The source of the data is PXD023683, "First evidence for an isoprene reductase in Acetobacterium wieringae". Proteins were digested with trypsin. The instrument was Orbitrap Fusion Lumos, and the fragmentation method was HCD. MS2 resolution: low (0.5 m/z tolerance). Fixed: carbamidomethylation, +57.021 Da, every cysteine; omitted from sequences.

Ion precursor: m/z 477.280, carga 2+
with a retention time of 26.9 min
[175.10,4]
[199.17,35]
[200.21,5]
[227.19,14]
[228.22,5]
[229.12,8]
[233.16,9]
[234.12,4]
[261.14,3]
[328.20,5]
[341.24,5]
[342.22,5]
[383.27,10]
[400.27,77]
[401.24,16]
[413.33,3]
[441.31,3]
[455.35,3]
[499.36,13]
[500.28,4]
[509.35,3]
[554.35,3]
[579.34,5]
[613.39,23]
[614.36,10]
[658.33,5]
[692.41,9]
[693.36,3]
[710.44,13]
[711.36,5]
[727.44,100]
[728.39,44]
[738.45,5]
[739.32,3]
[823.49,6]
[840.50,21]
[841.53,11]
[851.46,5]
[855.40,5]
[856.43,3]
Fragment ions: 175.10: y1; 199.17: a2; 227.19: b2; 229.12: y2-NH3; 341.24: b3; 383.27: y4-NH3; 400.27: y4; 401.24: y4 iso1; 455.35: b4; 499.36: y5; 500.28: y5 iso1; 554.35: b5; 613.39: y6; 614.36: y6 iso1; 710.44: y7-NH3; 711.36: y7-NH3 iso1; 727.44: y7; 728.39: y7 iso1; 823.49: y8-NH3; 840.50: y8; 841.53: y8 iso1
Ranked matches:
* ILNNVPGAR [99%]
Modified residues: none
Chemical formula: C41H72N14O12
Monoisotopic mass: 952.5454 Da
Share of listed intensity explained: 82%
Measured neutral mass: 952.545 Da
Peptide ends: one end was not made by the enzyme
Residues whose order the peaks leave open: P6-A8